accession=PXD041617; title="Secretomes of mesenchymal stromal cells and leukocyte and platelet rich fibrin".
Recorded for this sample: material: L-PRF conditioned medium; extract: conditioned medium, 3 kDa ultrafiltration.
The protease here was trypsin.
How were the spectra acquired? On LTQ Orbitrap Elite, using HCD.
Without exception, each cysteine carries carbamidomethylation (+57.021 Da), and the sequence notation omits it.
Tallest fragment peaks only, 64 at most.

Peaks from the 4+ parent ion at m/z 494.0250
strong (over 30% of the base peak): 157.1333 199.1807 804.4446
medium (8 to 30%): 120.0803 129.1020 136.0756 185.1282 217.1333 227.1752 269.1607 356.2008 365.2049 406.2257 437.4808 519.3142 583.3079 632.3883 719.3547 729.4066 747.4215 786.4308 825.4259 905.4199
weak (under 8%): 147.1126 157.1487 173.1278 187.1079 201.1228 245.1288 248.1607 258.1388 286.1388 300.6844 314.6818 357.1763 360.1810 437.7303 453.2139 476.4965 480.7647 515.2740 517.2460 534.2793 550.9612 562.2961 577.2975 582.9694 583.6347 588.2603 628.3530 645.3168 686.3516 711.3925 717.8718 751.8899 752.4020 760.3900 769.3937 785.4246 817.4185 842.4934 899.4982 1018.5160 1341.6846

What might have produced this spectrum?
IIPFNRLTIGEGQQHHL (prob. 0.99)

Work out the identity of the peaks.
120.08 [Imm-F]; 136.08 [y3³⁺]; 199.18 [a2]; 227.18 [b2]; 269.16 [y2]; 357.18 [IGEG internal]; 360.18 [y6²⁺]; 437.48 [y15⁴⁺]; 437.73 [y15⁴⁺ iso1]; 453.21 [y8²⁺]; 515.27 [PFNR internal]; 517.25 [y4-NH3]; 534.28 [y4]; 582.97 [y15³⁺]; 583.31 [y15³⁺ iso1]; 628.35 [PFNRL internal]; 645.32 [y5-NH3]; 686.35 [y12-NH3²⁺]; 711.39 [b13-H2O²⁺]; 719.35 [y6]; 729.41 [PFNRLT internal]; 751.89 [y13²⁺]; 825.43 [y14²⁺]; 905.42 [y8]; 1018.52 [y9]